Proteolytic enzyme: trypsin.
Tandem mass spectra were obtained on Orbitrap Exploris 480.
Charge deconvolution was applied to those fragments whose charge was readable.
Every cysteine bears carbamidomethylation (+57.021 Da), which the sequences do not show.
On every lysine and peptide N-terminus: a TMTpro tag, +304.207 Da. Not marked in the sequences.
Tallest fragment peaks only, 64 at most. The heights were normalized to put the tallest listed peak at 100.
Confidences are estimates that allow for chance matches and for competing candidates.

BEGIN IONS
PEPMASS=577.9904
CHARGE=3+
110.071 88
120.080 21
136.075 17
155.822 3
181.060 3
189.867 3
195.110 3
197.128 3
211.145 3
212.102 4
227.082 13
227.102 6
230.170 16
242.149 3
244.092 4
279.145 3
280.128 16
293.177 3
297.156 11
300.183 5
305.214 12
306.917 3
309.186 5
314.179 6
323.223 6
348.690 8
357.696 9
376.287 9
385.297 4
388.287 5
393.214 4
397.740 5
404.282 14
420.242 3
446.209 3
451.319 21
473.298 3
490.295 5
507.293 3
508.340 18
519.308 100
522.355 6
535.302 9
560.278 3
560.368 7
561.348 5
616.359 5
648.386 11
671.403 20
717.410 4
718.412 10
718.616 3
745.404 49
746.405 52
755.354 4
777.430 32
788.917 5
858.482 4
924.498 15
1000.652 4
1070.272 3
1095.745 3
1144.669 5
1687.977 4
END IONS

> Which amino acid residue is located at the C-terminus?
Lysine, K.

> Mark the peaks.
y1 +K at 451.319 | y2 +G at 508.340 | y3 +Y at 671.403 | b2 +ET at 535.302 | b3 +L at 648.386 | b4 +E at 777.430 | b5 +F at 924.498 | imm H at 110.071 | imm F at 120.080 | imm Y at 136.075 | tag ion at 305.214

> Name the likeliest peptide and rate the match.
ETLEFHYGK
Assignment confidence: 0.99
Other candidates: none found

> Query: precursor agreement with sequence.
The calculated m/z equals 577.9902; accordingly, the error equals +0.3 ppm.

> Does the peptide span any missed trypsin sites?
No.